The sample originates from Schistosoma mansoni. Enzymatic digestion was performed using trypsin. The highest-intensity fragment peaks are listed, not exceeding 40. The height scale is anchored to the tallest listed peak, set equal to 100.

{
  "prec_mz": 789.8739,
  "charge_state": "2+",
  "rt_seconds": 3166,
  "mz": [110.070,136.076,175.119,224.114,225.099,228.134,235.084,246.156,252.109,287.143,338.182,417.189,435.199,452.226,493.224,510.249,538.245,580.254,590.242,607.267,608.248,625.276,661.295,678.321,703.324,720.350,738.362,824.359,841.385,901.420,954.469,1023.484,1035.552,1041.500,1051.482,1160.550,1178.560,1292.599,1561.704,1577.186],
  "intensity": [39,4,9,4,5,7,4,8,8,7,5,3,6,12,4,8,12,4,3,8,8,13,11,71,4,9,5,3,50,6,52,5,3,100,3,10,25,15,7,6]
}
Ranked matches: {"[+42.0106]-MLNHSLYPENYR": "near certain, 99%"}
PTMs: acetylation on the N-terminus; Explained intensity: 91%; Cleavages seen: 9 of 11; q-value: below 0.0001; Species: Schistosoma mansoni; Precursor neutral mass: 1577.733 Da
Peak annotations:
| m/z | ion |
|---|---|
| 1041.500 | y8 |
| 678.321 | y5 |
| 954.469 | y7 |
| 841.385 | y6 |
| 110.070 | imm H |
| 1178.560 | y9 |
| 1292.599 | y10 |
| 625.276 | b5 |
| 452.226 | y3 |
| 538.245 | b4 |
| 661.295 | y5-NH3 |
| 1160.550 | y9-H2O |
| 720.350 | b6-H2O |
| 175.119 | y1 |
| 510.249 | a4 |
| 607.267 | b5-H2O |
| 608.248 | b5-NH3 |
| 252.109 | int(NH) |
| 287.143 | b2 |
| 228.134 | int(LN) |
| 435.199 | y3-NH3 |
| 901.420 | b7 |
| 738.362 | b6 |
| 1023.484 | y8-H2O |
| 338.182 | y2 |
| 225.099 | int(HS) |
| 136.076 | imm Y |
| 224.114 | int(NH-CO) |
| 824.359 | y6-NH3 |